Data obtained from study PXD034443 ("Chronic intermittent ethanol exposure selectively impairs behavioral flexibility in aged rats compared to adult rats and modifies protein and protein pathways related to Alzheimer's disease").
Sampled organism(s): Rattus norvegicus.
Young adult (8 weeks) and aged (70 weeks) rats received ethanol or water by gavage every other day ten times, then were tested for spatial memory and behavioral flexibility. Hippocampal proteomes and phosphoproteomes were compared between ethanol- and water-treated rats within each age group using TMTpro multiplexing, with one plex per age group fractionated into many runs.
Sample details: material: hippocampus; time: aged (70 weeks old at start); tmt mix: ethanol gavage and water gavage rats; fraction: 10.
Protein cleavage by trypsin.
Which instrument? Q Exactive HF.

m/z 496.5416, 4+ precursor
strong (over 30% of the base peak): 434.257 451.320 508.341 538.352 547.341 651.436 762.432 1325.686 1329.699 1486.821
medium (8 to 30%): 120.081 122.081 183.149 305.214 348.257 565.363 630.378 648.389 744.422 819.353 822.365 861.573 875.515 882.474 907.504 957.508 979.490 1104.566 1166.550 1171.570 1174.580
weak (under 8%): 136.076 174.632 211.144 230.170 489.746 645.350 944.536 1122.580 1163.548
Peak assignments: y2 at 538.352, b4 at 762.432, y1 at 451.320, b1 at 434.257, b2 at 547.341, y3 at 651.436, b5 at 875.515, b3 at 648.389, internal-PI-CO at 183.149, b3-H2O at 630.378, b4-H2O at 744.422, intact tag at 305.214, b7-H2O at 1104.566, y5 at 861.573, b7 at 1122.580, internal-PI at 211.144
Candidate peptides:
  (+304.21)-ELTNIC(+57.02)SPIISK(+304.21), 0.99
Chemical formula: C75[13C]14H153N17[15N]4O26S
Cleavages seen: 9 of 11
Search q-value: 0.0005
Protein match: Heat shock 70 kDa protein 4 (Hspa4, O88600)
Protein's organism: Rattus norvegicus